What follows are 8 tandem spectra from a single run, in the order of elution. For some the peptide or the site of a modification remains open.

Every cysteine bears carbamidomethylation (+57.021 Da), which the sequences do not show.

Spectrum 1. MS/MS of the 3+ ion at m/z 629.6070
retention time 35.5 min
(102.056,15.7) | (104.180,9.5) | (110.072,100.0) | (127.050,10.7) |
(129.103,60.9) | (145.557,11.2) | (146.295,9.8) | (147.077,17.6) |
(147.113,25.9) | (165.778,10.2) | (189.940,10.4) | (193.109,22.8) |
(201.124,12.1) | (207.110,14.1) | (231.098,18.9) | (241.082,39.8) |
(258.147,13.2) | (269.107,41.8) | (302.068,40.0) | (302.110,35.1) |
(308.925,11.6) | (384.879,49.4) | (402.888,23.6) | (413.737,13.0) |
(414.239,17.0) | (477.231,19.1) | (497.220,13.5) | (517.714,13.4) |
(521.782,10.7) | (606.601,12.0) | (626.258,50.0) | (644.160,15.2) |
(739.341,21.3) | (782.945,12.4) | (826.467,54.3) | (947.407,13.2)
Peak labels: 147.113: y1 +K | 477.231: y4 +SNE | 517.714: y9^2 | 269.107: b2 +HM | 497.220: b4 +VE | 626.258: b5 +E | 739.341: b6 +I | 129.103: y1-18 | 258.147: y2-18 | 102.056: Imm-E | 110.072: Imm-H
Putative peptide: HMVEEINSSDMHSNEK
Assignment confidence: very strong, 99%
Modified residues: none
Molecular formula: C75H119N23O30S2

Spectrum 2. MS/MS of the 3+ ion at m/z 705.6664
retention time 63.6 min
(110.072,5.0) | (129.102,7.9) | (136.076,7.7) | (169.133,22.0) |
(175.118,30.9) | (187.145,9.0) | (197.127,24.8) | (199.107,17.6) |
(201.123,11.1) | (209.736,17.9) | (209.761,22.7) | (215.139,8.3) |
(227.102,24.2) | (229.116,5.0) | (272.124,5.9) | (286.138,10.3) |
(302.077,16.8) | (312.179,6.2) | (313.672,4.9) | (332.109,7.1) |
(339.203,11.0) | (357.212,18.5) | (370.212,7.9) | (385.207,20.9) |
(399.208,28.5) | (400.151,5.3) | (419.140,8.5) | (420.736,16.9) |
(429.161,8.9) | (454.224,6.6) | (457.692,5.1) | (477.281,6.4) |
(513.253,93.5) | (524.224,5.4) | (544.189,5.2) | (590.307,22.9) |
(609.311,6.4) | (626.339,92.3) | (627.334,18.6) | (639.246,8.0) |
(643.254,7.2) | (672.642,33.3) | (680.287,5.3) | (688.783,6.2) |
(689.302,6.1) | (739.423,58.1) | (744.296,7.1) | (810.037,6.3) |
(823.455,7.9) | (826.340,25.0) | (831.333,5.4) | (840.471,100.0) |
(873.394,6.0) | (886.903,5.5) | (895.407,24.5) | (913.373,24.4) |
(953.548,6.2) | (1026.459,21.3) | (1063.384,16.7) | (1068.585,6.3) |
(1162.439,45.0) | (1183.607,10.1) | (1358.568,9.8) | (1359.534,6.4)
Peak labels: 175.118: y1 +R | 312.179: y2 +H | 399.208: y3 +S | 513.253: y4 +N | 626.339: y5 +L | 313.672: y5^2 | 739.423: y6 +L | 370.212: y6^2 | 840.471: y7 +T | 420.736: y7^2 | 953.548: y8 +I | 477.281: y8^2 | 1068.585: y9 +D | 1183.607: y10 +D | 895.407: y16^2 | 672.642: y18^3 +PE | 197.127: b2 +VP | 643.254: b6 | 744.296: b7 +T | 831.333: b8 +S | 1162.439: b11 +TDD | 609.311: y5-17 | 823.455: y7-17 | 886.903: y16-17^2 | 1358.568: b13-18 | 169.133: a2 | 187.145: internal IT-28 | 199.107: internal PE-28 | 201.123: internal DI-28 | 215.139: internal IT | 227.102: internal PE | 229.116: internal DI | 332.109: internal ESD | 419.140: internal SDDT | 429.161: internal PESD | 544.189: internal PESDD | 110.072: Imm-H
Putative peptide: VPESDDTSTDDITLLNSHR
Assignment confidence: very strong, 99%
Modified residues: none
Molecular formula: C86H139N25O37

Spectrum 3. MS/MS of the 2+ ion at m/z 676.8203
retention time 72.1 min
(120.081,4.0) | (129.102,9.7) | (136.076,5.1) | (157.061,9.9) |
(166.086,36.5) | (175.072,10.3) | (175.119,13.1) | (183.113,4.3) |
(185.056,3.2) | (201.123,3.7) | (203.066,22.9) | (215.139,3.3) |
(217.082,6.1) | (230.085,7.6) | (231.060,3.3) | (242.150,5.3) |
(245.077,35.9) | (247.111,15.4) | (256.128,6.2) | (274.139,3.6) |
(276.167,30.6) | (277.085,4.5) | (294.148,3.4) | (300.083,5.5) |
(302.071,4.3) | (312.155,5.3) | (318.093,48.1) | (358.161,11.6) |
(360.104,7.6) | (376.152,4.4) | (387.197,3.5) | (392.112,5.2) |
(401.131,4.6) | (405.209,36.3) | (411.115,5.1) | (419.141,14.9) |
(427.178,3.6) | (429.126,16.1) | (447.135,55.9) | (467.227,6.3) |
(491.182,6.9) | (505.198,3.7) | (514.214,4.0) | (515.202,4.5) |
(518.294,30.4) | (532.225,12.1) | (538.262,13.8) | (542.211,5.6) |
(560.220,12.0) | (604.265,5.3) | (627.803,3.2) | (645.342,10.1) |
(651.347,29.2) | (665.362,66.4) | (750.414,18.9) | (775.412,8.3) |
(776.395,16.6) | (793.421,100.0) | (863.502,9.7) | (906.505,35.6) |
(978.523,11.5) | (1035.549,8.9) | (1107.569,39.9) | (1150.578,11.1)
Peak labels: 175.119: y1 +R | 276.167: y2 +T | 405.209: y3 +E | 518.294: y4 +I | 665.362: y5 +F | 793.421: y6 +Q | 906.505: y7 +I | 1035.549: y8 +E | 1150.578: y9 +D | 203.066: b2 +SD | 318.093: b3 +D | 447.135: b4 +E | 560.220: b5 +I | 387.197: y3-18 | 775.412: y6-18 | 776.395: y6-17 | 185.056: b2-18 | 300.083: b3-18 | 429.126: b4-18 | 542.211: b5-18 | 175.072: a2 | 419.141: a4 | 532.225: a5 | 217.082: internal DE-28 | 231.060: internal DD | 242.150: internal IQ | 245.077: internal DE | 358.161: internal DEI | 360.104: internal DDE | 120.081: Imm-F
Putative peptide: SDDEIQFIETR
Assignment confidence: very strong, 99%
Modified residues: none
Molecular formula: C57H89N15O23

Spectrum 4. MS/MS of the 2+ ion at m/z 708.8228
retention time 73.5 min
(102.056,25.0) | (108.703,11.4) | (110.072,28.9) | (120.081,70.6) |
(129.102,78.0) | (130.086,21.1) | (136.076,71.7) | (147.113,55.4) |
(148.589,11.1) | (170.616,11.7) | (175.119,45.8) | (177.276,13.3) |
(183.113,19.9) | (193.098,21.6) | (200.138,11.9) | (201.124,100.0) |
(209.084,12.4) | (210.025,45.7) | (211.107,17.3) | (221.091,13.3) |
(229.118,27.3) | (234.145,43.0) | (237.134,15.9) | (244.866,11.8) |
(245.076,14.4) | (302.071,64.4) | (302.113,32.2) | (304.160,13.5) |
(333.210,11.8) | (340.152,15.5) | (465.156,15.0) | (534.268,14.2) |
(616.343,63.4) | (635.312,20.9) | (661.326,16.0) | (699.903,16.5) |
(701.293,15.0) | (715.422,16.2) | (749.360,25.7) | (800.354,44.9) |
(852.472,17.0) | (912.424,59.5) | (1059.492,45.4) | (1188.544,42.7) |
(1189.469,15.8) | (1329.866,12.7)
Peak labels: 175.119: y1 +R | 304.160: y2 +E | 534.268: y4 +MV | 635.312: y5 +T | 749.360: y6 +N | 912.424: y7 +Y | 1059.492: y8 +F | 1188.544: y9 +E | 229.118: b2 +EV | 211.107: b2-18 | 340.152: b3-18 | 102.056: a1 | 201.124: a2 | 120.081: Imm-F | 136.076: Imm-Y
Putative peptide: EVEFYNTMVER
Assignment confidence: strong, 90%
Modified residues: none
Molecular formula: C62H93N15O21S
Probably co-isolated: GYDEVHVPWVSK (2+), giving 147.113: y1 | 221.091: b2 | 234.145: y2 | 616.343: y5 | 701.293: b6 | 800.354: b7 | 852.472: y7

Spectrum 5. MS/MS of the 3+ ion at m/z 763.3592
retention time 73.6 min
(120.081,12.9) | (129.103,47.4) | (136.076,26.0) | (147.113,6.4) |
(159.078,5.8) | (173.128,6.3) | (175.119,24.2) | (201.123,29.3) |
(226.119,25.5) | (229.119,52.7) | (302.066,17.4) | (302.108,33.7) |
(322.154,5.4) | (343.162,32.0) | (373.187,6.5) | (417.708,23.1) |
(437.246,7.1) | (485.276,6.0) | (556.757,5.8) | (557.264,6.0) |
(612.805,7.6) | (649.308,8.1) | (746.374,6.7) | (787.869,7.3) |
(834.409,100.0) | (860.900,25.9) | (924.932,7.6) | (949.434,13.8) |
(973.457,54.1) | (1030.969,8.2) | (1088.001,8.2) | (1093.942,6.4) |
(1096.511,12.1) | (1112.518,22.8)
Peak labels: 175.119: y1 +R | 437.246: y3 +YV | 834.409: y7 | 417.708: y7^2 | 949.434: y8 +D | 1096.511: y9 +F | 612.805: y10^2 +K | 860.900: y14^2 | 924.932: y15^2 +Q | 973.457: y16^2 +P | 649.308: y16^3 | 1088.001: y18^2 +DN | 229.119: b2 +ID | 343.162: b3 +N | 201.123: a2 | 226.119: internal PQ | 373.187: internal PQF | 120.081: Imm-F | 136.076: Imm-Y
Putative peptide: IDNPQFEGYKFDPNGEYVR
Assignment confidence: very strong, 99%
Modified residues: none
Molecular formula: C104H146N26O33

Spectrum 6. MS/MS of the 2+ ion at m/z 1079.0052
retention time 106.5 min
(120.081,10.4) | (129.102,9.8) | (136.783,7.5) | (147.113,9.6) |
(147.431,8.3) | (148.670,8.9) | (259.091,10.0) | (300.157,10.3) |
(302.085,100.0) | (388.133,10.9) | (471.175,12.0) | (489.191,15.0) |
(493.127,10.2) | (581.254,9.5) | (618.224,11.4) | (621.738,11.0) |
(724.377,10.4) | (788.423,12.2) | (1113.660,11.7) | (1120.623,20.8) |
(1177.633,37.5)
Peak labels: 147.113: y1 +K | 724.377: y6 | 1120.623: y10 | 1177.633: y11 +G | 489.191: b4 | 618.224: b5 +E | 129.102: y1-18 | 471.175: b4-18 | 120.081: Imm-F
Putative peptide: TEEEEFNTGPLSVLM[Oxidation]MSVK
Assignment confidence: weak, 45%
Lower-ranked matches: TEEEEFNTGPLSVLMM[Oxidation]SVK (weak, 45%)
These differ only in where the modification sits.

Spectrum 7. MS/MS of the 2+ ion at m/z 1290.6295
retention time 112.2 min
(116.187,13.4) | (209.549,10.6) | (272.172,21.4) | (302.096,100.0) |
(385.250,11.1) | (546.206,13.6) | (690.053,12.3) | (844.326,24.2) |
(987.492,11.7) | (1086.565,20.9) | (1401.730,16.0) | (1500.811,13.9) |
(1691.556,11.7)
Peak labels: 272.172: y2 +PR | 385.250: y3 +I | 987.492: y8 | 1086.565: y9 +V | 1401.730: y12 +TTI | 1500.811: y13 +V
Putative peptide: ELAENCSEFVTTIVMQDDIIPR
Assignment confidence: strong, 90%
Modified residues: only the fixed ones
Molecular formula: C110H178N28O39S2

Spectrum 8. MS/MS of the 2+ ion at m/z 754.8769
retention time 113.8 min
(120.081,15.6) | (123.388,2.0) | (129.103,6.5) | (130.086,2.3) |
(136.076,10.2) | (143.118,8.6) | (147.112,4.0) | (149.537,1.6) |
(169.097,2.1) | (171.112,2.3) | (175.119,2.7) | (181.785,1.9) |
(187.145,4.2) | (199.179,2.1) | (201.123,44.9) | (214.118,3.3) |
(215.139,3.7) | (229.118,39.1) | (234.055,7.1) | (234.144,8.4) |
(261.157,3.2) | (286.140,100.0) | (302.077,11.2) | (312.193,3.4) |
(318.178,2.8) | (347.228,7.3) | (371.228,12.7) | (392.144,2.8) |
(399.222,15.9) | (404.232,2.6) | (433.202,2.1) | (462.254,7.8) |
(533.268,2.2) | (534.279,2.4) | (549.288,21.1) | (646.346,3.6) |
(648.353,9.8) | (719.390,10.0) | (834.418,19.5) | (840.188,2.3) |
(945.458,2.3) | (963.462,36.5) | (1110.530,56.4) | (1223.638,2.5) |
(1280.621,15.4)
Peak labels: 147.112: y1 +K | 234.144: y2 +S | 347.228: y3 +L | 462.254: y4 +D | 549.288: y5 +S | 648.353: y6 +V | 719.390: y7 +A | 834.418: y8 +D | 963.462: y9 +E | 1110.530: y10 +F | 1280.621: y12 +GL | 229.118: b2 +DL | 286.140: b3 +G | 399.222: b4 +L | 129.103: y1-18 | 130.086: y1-17 | 945.458: y9-18 | 201.123: a2 | 371.228: a4 | 143.118: internal LG-28 | 171.112: internal LG | 261.157: internal LF | 318.178: internal GLF | 392.144: internal FED | 120.081: Imm-F
Putative peptide: DLGLFEDAVSDLSK
Assignment confidence: very strong, 99%
Modified residues: none
Molecular formula: C66H105N15O25

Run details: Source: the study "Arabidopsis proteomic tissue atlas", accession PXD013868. This sample is of Arabidopsis thaliana origin. Experimental condition: strain: Columbia-0; genotype: wild type. Proteolysis: trypsin. Fragmentation: HCD; instrument: Q Exactive HF.